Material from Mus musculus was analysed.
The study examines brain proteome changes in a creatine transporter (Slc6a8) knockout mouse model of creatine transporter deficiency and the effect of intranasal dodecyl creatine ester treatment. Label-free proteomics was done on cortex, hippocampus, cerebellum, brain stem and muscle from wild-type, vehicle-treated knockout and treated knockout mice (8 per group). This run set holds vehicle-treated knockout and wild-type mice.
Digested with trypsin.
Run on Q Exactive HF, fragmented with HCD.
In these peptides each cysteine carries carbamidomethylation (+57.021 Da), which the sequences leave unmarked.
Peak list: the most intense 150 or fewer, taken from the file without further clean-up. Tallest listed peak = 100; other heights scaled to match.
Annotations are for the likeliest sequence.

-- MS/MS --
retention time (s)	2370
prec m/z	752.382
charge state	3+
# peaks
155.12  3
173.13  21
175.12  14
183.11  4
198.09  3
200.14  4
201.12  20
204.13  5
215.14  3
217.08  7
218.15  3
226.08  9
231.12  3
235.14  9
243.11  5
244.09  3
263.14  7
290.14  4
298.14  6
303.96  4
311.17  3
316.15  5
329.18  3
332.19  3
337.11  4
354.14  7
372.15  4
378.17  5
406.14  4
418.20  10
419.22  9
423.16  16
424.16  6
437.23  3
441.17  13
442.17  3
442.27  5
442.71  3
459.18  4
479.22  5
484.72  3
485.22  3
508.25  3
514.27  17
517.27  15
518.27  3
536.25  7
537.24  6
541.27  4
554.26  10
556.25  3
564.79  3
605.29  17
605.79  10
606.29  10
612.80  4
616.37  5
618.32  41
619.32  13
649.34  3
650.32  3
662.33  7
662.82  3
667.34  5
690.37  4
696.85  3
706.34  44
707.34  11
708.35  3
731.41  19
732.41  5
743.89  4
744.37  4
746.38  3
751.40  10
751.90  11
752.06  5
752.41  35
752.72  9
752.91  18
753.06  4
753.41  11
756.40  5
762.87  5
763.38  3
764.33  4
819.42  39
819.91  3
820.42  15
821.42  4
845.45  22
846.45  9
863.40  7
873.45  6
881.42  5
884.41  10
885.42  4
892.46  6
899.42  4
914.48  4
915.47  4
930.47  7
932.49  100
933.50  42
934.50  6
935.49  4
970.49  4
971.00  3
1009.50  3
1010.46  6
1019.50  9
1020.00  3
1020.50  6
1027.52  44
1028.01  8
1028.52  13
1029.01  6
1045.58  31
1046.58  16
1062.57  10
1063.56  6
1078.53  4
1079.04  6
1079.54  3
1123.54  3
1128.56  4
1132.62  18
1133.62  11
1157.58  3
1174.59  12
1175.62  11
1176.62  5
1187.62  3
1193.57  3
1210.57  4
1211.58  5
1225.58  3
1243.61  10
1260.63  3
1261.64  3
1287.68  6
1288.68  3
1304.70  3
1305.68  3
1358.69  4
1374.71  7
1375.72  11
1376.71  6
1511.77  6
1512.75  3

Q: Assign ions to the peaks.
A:
175.12,y1 +R
290.14,y2 +D
418.20,y3 +Q
517.27,y4 +V
618.32,y5 +T
731.41,y6 +L
845.45,y7 +N
932.49,y8 +S
1045.58,y9 +L
1174.59,y10 +E
1287.68,y11 +L
1374.71,y12 +S
1511.77,y13 +H
756.40,y13(2+)
970.49,y17(2+)
1028.01,y18(2+) +D
1078.53,y19(2+) +T
201.12,b2 +VT
316.15,b3 +D
881.42,b8
484.72,b9(2+) +S
541.27,b10(2+) +L
1210.57,b11 +E
662.33,b12(2+) +L
762.87,b14(2+) +SN
819.42,b15(2+) +L
914.48,y8-18
915.47,y8-17
1157.58,y10-17
1019.50,y18-17(2+)
183.11,b2-18
298.14,b3-18
863.40,b8-18
1193.57,b11-17
696.85,b13-18(2+)
173.13,a2
746.38,precursor-18(3+)
215.14,LT internal
217.08,TD internal
244.09,QD internal
311.17,NLT-18 internal
329.18,NLT internal
442.27,LTVQ internal
485.22,b9(2+) iso1
619.32,y5 iso1
732.41,y6 iso1
763.38,b14(2+) iso1
846.45,y7 iso1
933.50,y8 iso1
934.50,y8 iso2
971.00,y17(2+) iso1
1020.00,y18-17(2+) iso1
1020.50,y18-17(2+) iso2
1028.52,y18(2+) iso1
1046.58,y9 iso1
1079.04,y19(2+) iso1
1079.54,y19(2+) iso2
1211.58,b11 iso1
1288.68,y11 iso1
1375.72,y12 iso1

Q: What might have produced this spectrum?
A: VTDADNKHSLELSNLTVQDR
Posterior probability: 0.99
Looks chimeric with: VYDTPGPCPSVSVK, 2+, precursor 753.37. Ions: b2 263.14, b3 378.17, b4 479.22, y6 616.37, y8 873.45, y9 930.47, y10 1027.52